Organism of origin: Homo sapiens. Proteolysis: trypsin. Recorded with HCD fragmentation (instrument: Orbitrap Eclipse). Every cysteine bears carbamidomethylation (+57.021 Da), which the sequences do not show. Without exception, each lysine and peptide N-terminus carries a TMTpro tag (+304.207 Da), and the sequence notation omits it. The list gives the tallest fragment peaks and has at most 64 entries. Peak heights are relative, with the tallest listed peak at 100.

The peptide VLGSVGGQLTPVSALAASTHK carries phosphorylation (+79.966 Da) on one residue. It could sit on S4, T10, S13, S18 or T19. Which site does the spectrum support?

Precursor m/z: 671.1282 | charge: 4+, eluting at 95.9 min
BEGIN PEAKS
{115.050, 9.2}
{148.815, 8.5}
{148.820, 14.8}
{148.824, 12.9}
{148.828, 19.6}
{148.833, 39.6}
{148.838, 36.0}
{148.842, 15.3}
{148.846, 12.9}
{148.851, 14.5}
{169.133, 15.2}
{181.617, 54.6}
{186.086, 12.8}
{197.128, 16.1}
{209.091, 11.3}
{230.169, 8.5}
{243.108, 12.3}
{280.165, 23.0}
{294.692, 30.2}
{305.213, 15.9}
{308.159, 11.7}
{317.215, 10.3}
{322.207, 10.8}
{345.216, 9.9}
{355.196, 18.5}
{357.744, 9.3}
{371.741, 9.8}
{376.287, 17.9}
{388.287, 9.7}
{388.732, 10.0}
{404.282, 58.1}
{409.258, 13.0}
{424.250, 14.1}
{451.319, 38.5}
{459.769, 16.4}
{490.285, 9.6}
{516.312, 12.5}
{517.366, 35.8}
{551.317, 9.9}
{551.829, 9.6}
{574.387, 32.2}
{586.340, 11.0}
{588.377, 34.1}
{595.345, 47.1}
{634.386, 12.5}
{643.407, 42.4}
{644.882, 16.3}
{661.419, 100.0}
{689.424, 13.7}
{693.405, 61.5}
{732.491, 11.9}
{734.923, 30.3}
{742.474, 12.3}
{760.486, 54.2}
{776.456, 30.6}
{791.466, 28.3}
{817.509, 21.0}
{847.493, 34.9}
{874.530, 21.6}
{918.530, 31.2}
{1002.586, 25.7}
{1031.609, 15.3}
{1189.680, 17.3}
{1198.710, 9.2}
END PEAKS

With the modification on T10 there is a fit to y9(2+) at 595.345, y11(2+) at 693.405 and y9 at 1189.680; with it on S13 there is not. Ion(s) b4 at 661.419, b5 at 760.486 and b8 at 1002.586: match for T10, no match for S4. Modification at T10 explains y9(2+) at 595.345, y11(2+) at 693.405 and y5 at 847.493; modification at S18 does not. So it is T10: VLGSVGGQLT(ph)PVSALAASTHK.

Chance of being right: 0.99
Ion assignments: 115.050 (internal-GG); 169.133 (internal-PV-28); 186.086 (internal-GQ); 197.128 (internal-PV); 243.108 (internal-GGQ); 294.692 (y2(2+)); 305.213 (whole tag); 345.216 (y3(2+)); 355.196 (internal-PVSA); 376.287 (a1); 388.732 (y4(2+)); 404.282 (b1); 424.250 (y5(2+)); 451.319 (y1); 459.769 (y6(2+)); 516.312 (y7(2+)); 517.366 (b2); 551.829 (y8(2+)); 574.387 (b3); 586.340 (y9-18(2+)); 588.377 (y2); 595.345 (y9(2+)); 643.407 (b4-18); 644.882 (y10(2+)); 661.419 (b4); 689.424 (y3); 693.405 (y11(2+)); 732.491 (a5); 734.923 (y12-98(2+)); 742.474 (b5-18); 760.486 (b5); 776.456 (y4); 791.466 (y13-98(2+)); 817.509 (b6); 847.493 (y5); 874.530 (b7); 918.530 (y6); 1002.586 (b8); 1031.609 (y7); 1189.680 (y9); 1198.710 (b10-98)